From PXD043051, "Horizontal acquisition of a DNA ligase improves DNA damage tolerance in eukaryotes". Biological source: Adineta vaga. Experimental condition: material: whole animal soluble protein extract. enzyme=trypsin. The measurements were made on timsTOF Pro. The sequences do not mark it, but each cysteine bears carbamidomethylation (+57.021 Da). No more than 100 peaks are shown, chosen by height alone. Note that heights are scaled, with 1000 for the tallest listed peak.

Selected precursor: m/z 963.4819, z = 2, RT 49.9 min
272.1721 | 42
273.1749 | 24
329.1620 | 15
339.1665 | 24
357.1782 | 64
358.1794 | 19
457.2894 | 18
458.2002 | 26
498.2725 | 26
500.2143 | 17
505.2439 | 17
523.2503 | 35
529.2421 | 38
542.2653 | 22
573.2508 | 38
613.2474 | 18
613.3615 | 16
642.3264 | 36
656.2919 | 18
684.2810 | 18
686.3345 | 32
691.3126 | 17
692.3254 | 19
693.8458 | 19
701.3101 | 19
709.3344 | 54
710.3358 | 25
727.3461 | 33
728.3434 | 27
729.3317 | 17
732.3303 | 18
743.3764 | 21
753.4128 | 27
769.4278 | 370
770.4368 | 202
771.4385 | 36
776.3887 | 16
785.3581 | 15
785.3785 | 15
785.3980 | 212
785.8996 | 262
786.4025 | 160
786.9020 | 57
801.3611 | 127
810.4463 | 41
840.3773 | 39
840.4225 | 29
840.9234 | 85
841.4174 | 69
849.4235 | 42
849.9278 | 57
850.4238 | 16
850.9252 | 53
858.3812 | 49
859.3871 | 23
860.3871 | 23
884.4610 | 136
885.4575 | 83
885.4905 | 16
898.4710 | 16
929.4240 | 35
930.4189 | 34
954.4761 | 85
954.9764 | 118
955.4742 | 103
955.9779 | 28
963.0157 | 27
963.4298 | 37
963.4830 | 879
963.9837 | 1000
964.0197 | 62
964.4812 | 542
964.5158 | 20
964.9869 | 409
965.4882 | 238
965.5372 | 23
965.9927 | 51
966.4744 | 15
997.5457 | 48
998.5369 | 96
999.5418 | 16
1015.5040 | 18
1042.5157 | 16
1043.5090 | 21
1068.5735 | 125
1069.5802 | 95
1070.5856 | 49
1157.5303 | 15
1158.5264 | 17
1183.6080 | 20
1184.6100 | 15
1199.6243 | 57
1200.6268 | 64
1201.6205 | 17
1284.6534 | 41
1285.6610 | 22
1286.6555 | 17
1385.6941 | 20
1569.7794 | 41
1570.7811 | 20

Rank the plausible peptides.
EVQPSWMAIDPNTGKPR
Match confidence: 0.99

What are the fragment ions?
272.17 = y2, 339.17 = b3-H2O, 357.18 = b3, 358.18 = b3 M+1, 457.29 = y4, 523.25 = b5-H2O, 573.25 = internal PSWMA, 686.33 = internal PSWMAI, 709.33 = b6-H2O, 710.34 = b6-H2O M+1, 727.35 = b6, 728.34 = b6 M+1, 769.43 = y7, 770.44 = y7 M+1, 771.44 = y7 M+2, 776.39 = y14-H2O²⁺, 785.40 = y14²⁺, 785.90 = y14²⁺ M+1, 786.40 = y14²⁺ M+2, 786.90 = y14²⁺ M+3, 840.38 = b7-H2O, 840.42 = y15-H2O²⁺, 840.92 = y15-NH3²⁺, 841.42 = y15-NH3²⁺ M+1, 849.42 = y15²⁺, 849.93 = y15²⁺ M+1, 850.42 = y15²⁺ M+2, 858.38 = b7, 859.39 = b7 M+1, 860.39 = b7 M+2, 884.46 = y8, 885.46 = y8 M+1, 929.42 = b8, 954.48 = prec-H2O²⁺, 954.98 = prec-NH3²⁺, 955.47 = prec-NH3²⁺ M+1, 955.98 = prec-NH3²⁺ M+2, 963.48 = prec²⁺, 963.98 = prec²⁺ M+1, 964.48 = prec²⁺ M+2, 964.99 = prec²⁺ M+3, 997.55 = y9, 1042.52 = b9, 1068.57 = y10, 1069.58 = y10 M+1, 1070.59 = y10 M+2, 1157.53 = b10, 1158.53 = b10 M+1, 1199.62 = y11, 1200.63 = y11 M+1, 1201.62 = y11 M+2, 1385.69 = y12, 1569.78 = y14, 1570.78 = y14 M+1